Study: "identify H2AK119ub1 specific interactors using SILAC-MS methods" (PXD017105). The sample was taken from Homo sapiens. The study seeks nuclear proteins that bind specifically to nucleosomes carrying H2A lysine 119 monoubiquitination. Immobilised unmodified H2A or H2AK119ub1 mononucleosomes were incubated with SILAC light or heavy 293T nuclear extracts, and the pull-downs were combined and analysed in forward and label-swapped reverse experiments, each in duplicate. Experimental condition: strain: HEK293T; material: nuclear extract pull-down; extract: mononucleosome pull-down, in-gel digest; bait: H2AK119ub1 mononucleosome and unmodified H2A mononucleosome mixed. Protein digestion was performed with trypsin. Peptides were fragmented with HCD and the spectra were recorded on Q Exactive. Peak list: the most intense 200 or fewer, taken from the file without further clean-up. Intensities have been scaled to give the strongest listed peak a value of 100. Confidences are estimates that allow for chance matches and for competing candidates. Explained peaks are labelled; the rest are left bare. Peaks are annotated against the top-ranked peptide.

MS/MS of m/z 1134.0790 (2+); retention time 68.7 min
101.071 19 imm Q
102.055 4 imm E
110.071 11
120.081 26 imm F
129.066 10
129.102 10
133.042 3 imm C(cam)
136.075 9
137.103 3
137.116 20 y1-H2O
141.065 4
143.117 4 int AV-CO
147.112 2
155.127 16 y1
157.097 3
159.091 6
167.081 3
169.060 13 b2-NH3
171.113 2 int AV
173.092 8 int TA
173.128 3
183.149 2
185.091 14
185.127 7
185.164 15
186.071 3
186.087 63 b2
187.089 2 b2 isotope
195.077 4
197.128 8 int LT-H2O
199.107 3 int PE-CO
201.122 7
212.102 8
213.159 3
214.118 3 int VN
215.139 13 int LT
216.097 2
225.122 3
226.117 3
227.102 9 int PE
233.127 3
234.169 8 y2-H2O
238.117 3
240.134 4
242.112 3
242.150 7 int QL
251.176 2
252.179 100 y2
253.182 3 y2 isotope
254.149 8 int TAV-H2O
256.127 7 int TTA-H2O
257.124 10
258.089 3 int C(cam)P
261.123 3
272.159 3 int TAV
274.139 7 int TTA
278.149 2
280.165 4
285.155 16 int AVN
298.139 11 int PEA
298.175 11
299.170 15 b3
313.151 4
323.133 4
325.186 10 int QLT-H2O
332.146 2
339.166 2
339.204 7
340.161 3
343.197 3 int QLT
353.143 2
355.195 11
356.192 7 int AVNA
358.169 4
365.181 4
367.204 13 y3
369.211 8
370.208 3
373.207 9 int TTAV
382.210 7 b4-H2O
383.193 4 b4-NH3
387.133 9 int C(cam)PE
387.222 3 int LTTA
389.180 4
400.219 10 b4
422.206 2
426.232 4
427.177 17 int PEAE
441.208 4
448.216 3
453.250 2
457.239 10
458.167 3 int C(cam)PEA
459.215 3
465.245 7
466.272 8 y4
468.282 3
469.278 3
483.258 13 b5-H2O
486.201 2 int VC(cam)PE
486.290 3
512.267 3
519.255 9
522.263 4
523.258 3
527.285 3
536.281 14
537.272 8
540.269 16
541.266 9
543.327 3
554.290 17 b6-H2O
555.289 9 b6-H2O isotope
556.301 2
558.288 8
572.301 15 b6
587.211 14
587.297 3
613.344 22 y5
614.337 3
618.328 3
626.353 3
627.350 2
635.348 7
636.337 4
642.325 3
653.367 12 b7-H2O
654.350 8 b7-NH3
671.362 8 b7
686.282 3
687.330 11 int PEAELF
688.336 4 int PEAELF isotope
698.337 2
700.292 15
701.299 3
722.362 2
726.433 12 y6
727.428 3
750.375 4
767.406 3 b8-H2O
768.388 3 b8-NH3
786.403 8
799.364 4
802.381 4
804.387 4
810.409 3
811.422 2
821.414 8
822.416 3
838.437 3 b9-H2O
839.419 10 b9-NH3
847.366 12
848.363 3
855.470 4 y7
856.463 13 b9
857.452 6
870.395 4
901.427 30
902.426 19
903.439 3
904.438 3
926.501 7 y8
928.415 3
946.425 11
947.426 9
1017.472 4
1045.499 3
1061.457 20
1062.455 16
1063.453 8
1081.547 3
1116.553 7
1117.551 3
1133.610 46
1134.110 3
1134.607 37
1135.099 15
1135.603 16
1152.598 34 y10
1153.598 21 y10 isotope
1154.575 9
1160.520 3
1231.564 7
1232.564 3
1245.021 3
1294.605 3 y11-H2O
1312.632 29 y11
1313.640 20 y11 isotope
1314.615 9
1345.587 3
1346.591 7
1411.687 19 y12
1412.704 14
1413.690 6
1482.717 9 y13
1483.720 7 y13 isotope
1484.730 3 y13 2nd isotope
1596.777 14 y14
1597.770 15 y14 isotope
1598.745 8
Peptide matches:
* GQLTTAVNAVC(cam)PEAELFVDPK(+8) (99%)
Elemental formula: C93[13C]6H159N23[15N]2O33S
Monoisotopic mass: 2266.1395 Da
Error: +1.7 ppm
Explained intensity: 51%
Backbone bonds with an ion: 17 of 20
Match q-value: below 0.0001
Protein match: Probable ATP-dependent RNA helicase DHX37 (DHX37, Q8IY37)
Residues: 893-913
Taxon: Homo sapiens